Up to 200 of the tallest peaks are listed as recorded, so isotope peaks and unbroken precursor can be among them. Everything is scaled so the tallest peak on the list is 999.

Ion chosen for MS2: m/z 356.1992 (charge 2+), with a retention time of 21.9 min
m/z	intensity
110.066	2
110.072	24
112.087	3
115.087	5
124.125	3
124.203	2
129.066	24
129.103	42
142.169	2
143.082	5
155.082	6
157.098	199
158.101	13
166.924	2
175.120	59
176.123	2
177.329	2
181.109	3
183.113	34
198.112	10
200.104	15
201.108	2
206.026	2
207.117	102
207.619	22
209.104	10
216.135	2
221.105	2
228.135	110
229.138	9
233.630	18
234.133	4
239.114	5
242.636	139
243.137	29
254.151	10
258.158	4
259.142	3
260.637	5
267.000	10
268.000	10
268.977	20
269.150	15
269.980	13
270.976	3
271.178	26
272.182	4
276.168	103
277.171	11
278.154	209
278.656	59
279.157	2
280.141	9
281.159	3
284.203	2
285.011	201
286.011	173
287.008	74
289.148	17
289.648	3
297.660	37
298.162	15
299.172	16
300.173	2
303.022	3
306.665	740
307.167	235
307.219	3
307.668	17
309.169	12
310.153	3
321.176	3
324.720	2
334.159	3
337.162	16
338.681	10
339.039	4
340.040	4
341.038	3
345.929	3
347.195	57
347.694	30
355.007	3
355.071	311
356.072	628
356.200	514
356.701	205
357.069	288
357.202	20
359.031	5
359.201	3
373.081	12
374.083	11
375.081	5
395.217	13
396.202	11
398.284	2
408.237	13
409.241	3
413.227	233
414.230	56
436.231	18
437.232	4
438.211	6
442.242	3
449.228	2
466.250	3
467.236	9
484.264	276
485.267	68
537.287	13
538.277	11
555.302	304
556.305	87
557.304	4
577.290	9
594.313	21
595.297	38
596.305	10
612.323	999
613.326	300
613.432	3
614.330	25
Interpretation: VGAAHTR
Assignment confidence: very strong
Formula: C29H50N12O9
Monoisotopic mass: 710.3824 Da
Mass error: +2.1 ppm
Share of listed intensity explained: 73%
Cleavages seen: 6 of 6
Protein's organism: Homo sapiens
Order not fixed by the main ion series: none
Assigned peaks: y_6 (612.323), y_6^2+ (306.665), precursor^2+ (356.200), y_5 (555.302), y_6 iso1 (613.326), y_4 (484.264), y_6^2+ iso1 (307.167), y_3 (413.227), y_5^2+ (278.154), precursor^2+ iso1 (356.701), b_2 (157.098), y_4^2+ (242.636), b_3 (228.135), y_2 (276.168), y_5 iso1 (556.305), y_4 iso1 (485.267), y_5^2+ iso1 (278.656), y_1 (175.120), precursor-18^2+ (347.195), y_3 iso1 (414.230), a_2 (129.103), y_6-17 (595.297), y_6-18^2+ (297.660), precursor-18^2+ iso1 (347.694), y_4^2+ iso1 (243.137), a_4 (271.178), y_6 iso2 (614.330), immonium H (110.072), internal GA (129.066), y_6-18 (594.313), precursor^2+ iso2 (357.202), y_4-18^2+ (233.630), b_5 (436.231), y_6^2+ iso2 (307.668), internal GAAH (337.162), b_4 (299.172), y_5-18^2+ (269.150), y_6-18^2+ iso1 (298.162), internal GAA (200.104), b_2 iso1 (158.101), y_3-18 (395.217), a_5 (408.237), y_3-17 (396.202), y_2 iso1 (277.171), y_5-17 (538.277), internal AH (209.104), y_6-17 iso1 (596.305), b_3 iso1 (229.138), y_4-17 (467.236), internal AAH (280.141), internal HT (239.114), internal AA (143.082), internal AA-28 (115.087), y_4-18^2+ iso1 (234.133), a_4 iso1 (272.182), y_5 iso2 (557.304), y_2-18 (258.158), b_5 iso1 (437.232), internal AH-28 (181.109), y_2-17 (259.142), immonium R-17 (112.087), y_4-18 (466.250), a_5 iso1 (409.241), internal AHT (310.153), b_4-18 (281.159), y_5^2+ iso2 (279.157), b_4 iso1 (300.173), internal GAA iso1 (201.108), internal HT-18 (221.105), y_1 iso1 (176.123)

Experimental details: Origin (species): Homo sapiens. Peptides were fragmented with HCD.